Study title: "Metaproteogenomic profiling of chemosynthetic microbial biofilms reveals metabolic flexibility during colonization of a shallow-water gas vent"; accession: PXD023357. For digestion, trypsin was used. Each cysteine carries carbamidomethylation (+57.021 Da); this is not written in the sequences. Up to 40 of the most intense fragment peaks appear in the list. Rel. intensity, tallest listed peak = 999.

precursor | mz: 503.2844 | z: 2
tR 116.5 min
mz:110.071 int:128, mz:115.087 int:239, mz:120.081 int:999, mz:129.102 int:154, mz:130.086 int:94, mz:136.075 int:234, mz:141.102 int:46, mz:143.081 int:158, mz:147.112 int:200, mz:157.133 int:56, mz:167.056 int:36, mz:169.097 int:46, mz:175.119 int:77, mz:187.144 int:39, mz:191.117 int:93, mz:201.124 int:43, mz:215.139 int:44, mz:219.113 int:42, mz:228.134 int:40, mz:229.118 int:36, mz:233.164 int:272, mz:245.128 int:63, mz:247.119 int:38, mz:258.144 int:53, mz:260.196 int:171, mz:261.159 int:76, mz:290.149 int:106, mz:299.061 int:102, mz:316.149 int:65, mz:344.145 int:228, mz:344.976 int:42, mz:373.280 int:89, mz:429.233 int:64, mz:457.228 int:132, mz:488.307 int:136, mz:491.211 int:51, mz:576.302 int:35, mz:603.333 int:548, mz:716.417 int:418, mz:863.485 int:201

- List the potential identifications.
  {"AAFLN[+0.9840]DIIK": "99%"}

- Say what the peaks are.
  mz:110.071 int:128 ?, mz:115.087 int:239 a2, mz:120.081 int:999 immonium F, mz:129.102 int:154 y1-18, mz:130.086 int:94 y1-17, mz:136.075 int:234 ?, mz:141.102 int:46 ?, mz:143.081 int:158 b2, mz:147.112 int:200 y1, mz:157.133 int:56 ?, mz:167.056 int:36 ?, mz:169.097 int:46 ?, mz:175.119 int:77 ?, mz:187.144 int:39 ?, mz:191.117 int:93 int. AF-28, mz:201.124 int:43 int. LN[+0.9840]-28, mz:215.139 int:44 ?, mz:219.113 int:42 int. AF, mz:228.134 int:40 ?, mz:229.118 int:36 int. LN[+0.9840], mz:233.164 int:272 int. FL-28, mz:245.128 int:63 ?, mz:247.119 int:38 ?, mz:258.144 int:53 ?, mz:260.196 int:171 y2, mz:261.159 int:76 int. FL, mz:290.149 int:106 b3, mz:299.061 int:102 ?, mz:316.149 int:65 ?, mz:344.145 int:228 int. LN[+0.9840]D, mz:344.976 int:42 ?, mz:373.280 int:89 y3, mz:429.233 int:64 ?, mz:457.228 int:132 int. LN[+0.9840]DI, mz:488.307 int:136 y4, mz:491.211 int:51 int. FLN[+0.9840]D, mz:576.302 int:35 ?, mz:603.333 int:548 y5, mz:716.417 int:418 y6, mz:863.485 int:201 y7

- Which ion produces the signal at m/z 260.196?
  That peak, m/z 260.196, is y2: the last 2 residues (IK), charge 1+.